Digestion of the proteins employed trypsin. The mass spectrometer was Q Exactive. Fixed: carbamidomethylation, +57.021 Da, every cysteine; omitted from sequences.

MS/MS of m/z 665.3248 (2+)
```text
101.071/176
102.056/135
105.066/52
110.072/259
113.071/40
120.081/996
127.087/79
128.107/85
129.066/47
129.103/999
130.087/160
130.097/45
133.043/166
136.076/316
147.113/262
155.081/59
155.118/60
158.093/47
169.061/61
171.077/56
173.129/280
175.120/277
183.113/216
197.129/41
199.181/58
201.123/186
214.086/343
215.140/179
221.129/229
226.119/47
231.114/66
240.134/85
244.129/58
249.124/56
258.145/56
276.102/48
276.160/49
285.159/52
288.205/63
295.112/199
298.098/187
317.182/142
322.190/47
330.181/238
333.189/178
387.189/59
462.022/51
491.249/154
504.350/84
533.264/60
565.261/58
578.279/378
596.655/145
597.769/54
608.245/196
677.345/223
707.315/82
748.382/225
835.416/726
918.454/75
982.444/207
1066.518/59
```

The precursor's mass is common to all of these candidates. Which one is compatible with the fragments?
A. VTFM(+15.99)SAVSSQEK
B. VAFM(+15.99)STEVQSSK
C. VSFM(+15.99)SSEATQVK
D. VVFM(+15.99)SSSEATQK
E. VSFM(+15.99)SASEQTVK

A

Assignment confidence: 99%
Annotated peaks:
147.113 → y1 +K
276.160 → y2 +E
491.249 → y4 +SQ
578.279 → y5 +S
677.345 → y6 +V
748.382 → y7 +A
835.416 → y8 +S
982.444 → y9 +M(+15.99)
565.261 → y10 2+ +F
201.123 → b2 +VT
129.103 → y1-H2O
130.087 → y1-NH3
258.145 → y2-H2O
387.189 → y3-NH3
918.454 → y9-CH4SO
533.264 → y10-CH4SO 2+
183.113 → b2-H2O
330.181 → b3-H2O
173.129 → a2
221.129 → int(TF-CO)
231.114 → int(TF-H2O)
249.124 → int(TF)
295.112 → int(FM(+15.99))
101.071 → immonium Q
102.056 → immonium E
120.081 → immonium F